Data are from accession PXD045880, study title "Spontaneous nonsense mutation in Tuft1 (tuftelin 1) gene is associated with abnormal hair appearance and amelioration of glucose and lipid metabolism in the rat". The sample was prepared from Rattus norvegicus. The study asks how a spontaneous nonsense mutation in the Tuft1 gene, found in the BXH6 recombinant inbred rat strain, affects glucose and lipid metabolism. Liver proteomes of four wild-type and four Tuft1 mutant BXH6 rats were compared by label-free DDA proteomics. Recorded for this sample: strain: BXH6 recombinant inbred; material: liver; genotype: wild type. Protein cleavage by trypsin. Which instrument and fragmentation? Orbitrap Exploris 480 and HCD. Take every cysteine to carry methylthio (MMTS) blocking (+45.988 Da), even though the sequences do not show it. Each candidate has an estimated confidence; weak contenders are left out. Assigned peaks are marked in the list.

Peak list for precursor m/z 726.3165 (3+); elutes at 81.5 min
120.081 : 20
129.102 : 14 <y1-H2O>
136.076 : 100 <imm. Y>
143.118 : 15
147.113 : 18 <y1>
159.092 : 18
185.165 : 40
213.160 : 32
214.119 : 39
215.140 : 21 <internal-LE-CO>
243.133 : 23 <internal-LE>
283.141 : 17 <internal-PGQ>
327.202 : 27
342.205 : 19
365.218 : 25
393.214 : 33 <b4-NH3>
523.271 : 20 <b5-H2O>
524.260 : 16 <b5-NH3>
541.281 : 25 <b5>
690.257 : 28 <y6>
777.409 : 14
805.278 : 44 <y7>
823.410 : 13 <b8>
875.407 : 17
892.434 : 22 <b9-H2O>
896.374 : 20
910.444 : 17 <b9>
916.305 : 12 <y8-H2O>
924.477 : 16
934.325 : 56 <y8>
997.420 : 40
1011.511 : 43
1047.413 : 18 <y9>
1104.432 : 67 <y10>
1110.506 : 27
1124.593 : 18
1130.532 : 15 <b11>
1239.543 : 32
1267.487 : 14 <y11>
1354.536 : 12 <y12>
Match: QPAIMPGQSYGLEDGSCSYK
Match confidence: 90%
Molecular formula: C92H141N23O32S3 | Mass error: +0.1 ppm | Intensity explained: 57% | Backbone bonds with an ion: 9 of 19 | Order not shown by the fragments: Q1-M5, P6-Q8, G15-Y19
Probably co-isolated: VNLLSFTGSTQVGK (2+, m/z 725.90): b2 214.119, b3 327.202, y8 777.409, y9 924.477, y10 1011.511, y11 1124.593